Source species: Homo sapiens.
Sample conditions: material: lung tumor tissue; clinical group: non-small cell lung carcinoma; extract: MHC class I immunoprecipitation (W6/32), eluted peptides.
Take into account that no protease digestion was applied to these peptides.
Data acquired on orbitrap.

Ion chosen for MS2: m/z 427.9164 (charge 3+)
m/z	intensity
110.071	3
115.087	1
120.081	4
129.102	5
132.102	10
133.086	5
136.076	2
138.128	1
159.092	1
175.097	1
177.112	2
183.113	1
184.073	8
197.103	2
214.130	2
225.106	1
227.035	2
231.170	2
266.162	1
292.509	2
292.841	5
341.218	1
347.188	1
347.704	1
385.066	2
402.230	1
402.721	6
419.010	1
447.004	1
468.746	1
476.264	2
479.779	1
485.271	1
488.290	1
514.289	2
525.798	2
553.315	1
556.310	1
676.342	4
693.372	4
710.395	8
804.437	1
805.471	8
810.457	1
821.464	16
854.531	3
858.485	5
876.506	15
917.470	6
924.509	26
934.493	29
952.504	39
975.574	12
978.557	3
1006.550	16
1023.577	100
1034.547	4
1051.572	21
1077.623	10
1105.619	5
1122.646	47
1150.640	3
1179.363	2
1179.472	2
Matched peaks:
132.102 → y1
231.170 → y2
214.130 → b2
556.310 → b4
693.372 → b5
347.188 → b5²⁺
821.464 → b6
952.504 → b7
1051.572 → b8
1150.640 → b9
197.103 → b2-NH3
676.342 → b5-NH3
804.437 → b6-NH3
402.230 → b6-H2O²⁺
402.721 → b6-NH3²⁺
934.493 → b7-H2O
1034.547 → b8-NH3
924.509 → a7
1023.577 → a8
1122.646 → a9
110.071 → immonium H
159.092 → immonium W
Candidates:
#1 GRWRHKMVVL [99%]
Precursor error: -1.1 ppm; Share of listed intensity explained: 67%; Backbone bonds with an ion: 7 of 9; Source protein: Kelch-like protein 6 (KLHL6, Q8WZ60); Residues: 410-419; Species: Homo sapiens; Stretches of unproven order: G1-R2, W3-R4